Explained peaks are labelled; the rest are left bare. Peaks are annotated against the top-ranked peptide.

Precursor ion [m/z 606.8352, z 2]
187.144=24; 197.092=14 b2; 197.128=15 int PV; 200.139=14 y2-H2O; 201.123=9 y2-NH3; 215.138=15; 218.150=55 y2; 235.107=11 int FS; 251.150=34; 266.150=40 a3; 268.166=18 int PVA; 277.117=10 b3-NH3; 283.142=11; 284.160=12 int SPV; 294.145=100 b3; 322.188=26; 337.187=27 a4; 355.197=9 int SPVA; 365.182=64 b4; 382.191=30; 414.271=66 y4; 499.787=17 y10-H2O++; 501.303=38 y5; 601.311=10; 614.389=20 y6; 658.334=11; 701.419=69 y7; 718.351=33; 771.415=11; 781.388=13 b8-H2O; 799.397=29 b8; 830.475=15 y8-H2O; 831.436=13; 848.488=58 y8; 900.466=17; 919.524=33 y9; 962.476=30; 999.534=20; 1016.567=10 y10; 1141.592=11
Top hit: VN[-17.0265]PAFSLSPVAK
Match confidence: likely, 75%
Not ruled out: -
Observed mass: 1211.656 Da

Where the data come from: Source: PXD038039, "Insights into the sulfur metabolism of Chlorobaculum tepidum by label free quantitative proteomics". This one is from Chlorobaculum tepidum TLS. Label-free proteomics of the green sulfur bacterium Chlorobaculum tepidum at different metabolic states: sulfur production (10 h), start (20 h) and end (40 h) of sulfur consumption after incubation. Whole cell lysates and purified extracellular sulfur globules were analysed. Recorded for this sample: material: whole cell lysate; time: 40 hours post incubation. Protein digestion was performed with trypsin. Ions fragmented via HCD.